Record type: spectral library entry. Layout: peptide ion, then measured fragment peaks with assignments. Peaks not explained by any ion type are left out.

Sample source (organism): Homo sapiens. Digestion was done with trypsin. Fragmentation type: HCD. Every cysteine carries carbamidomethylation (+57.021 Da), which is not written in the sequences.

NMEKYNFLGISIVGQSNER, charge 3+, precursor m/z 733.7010
'120.081': 27 [immonium F]
'175.118': 7 [y1]
'218.095': 8 [a2]
'246.090': 7 [b2]
'395.196': 8 [y7++]
'418.204': 6 [y3]
'505.235': 8 [y4]
'549.258': 8 [b9++]
'633.295': 15 [y5]
'640.311': 17 [b11-H2O++]
'690.317': 100 [y6]
'789.385': 81 [y7]
'902.470': 16 [y8]
'989.502': 33 [y9]
'1040.481': 6 [b8]
'1097.507': 22 [b9]
'1159.605': 12 [y11]
'1279.613': 8 [b11-H2O]
Estimated confidence: 0.99

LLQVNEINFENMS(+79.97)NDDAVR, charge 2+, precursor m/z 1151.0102
'101.071': 49 [immonium Q]
'175.119': 20 [y1]
'199.181': 32 [a2]
'200.140': 19 [int QV-CO]
'214.119': 5 [int VN]
'227.176': 24 [b2]
'228.135': 17 [int QV]
'242.151': 18 [int LQ]
'244.093': 19 [int NE]
'274.187': 7 [y2]
'325.152': 9 [int VNE-H2O]
'341.219': 6 [int LQV]
'342.178': 14 [int QVN]
'343.162': 19 [int VNE]
'345.224': 24 [y3]
'355.234': 74 [b3]
'357.178': 17 [int NEI]
'454.303': 13 [b4]
'460.251': 18 [y4]
'471.220': 21 [int QVNE]
'568.348': 7 [b5]
'575.278': 11 [y5]
'680.363': 10 [b6-NH3]
'689.324': 14 [y6]
'697.393': 21 [b6]
'758.351': 16 [y7-H3PO4]
'856.331': 10 [y7]
'889.377': 20 [y8-H3PO4]
'1003.425': 33 [y9-H3PO4]
'1101.409': 13 [y9]
'1132.475': 38 [y10-H3PO4]
'1279.537': 40 [y11-H3PO4]
'1377.517': 14 [y11]
'1393.579': 100 [y12-H3PO4]
'1474.527': 11 [y12-NH3]
'1491.552': 23 [y12]
'1506.664': 50 [y13-H3PO4]
'1604.644': 8 [y13]
'1635.714': 32 [y14-H3PO4]
'1733.672': 6 [y14]
'1749.744': 74 [y15-H3PO4]
'1847.713': 22 [y15]
'1848.815': 43 [y16-H3PO4]
Estimated confidence: 0.99